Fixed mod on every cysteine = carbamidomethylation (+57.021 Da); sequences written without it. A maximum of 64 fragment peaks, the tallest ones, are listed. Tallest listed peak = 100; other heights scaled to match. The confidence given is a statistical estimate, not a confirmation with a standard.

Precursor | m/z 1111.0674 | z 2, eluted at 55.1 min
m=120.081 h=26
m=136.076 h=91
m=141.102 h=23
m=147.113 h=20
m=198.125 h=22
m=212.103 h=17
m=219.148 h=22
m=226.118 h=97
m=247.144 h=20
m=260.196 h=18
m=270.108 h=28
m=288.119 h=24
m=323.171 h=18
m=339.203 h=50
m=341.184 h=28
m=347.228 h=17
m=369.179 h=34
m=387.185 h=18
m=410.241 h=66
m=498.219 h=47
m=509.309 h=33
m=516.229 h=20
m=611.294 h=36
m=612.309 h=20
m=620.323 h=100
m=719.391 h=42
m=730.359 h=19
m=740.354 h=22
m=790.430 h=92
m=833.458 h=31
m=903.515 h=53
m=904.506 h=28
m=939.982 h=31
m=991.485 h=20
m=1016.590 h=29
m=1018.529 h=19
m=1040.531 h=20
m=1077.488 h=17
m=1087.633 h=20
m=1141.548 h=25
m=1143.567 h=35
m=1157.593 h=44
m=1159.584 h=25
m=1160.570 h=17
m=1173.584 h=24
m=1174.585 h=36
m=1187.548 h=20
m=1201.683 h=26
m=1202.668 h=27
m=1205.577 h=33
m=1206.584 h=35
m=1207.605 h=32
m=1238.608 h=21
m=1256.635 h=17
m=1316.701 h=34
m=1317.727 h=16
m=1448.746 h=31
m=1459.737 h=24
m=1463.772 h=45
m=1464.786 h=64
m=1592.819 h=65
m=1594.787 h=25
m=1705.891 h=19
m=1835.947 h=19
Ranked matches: {"EGTVEIEFDNAIIAVGSESIK": "firm"}
Molecular formula: C97H157N23O36
Calculated monoisotopic mass: 2220.1162 Da
Precursor mass error: +1.8 ppm
Bonds covered: 16 of 20
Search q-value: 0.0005
Taxon: Legionella pneumophila
Labelled peaks: {"y6": 620.32, "y8": 790.43, "y15": 1592.82, "y14 iso1": 1464.79, "y9": 903.52, "b5-H2O": 498.22, "y14": 1463.77, "y7": 719.39, "b4-H2O": 369.18, "y13": 1316.70, "y10": 1016.59, "b3-H2O": 270.11, "imm(F)": 120.08, "y12": 1201.68, "b3": 288.12, "b7-H2O": 740.35, "y11": 1087.63, "b5": 516.23, "y1": 147.11, "y16": 1705.89, "b4": 387.19, "y2": 260.20, "y3": 347.23}

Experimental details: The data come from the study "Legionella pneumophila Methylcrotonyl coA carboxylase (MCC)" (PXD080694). Species in the dataset: Legionella pneumophila subsp. pneumophila and Legionella pneumophila subsp. pneumophila str. Philadelphia 1. The sample: strain: Philadelphia 1 (ATCC 33152); extract: StrepXT affinity purification, SDS-PAGE gel band. Enzyme used for proteolysis: trypsin. Analysis was carried out on Orbitrap Exploris 240.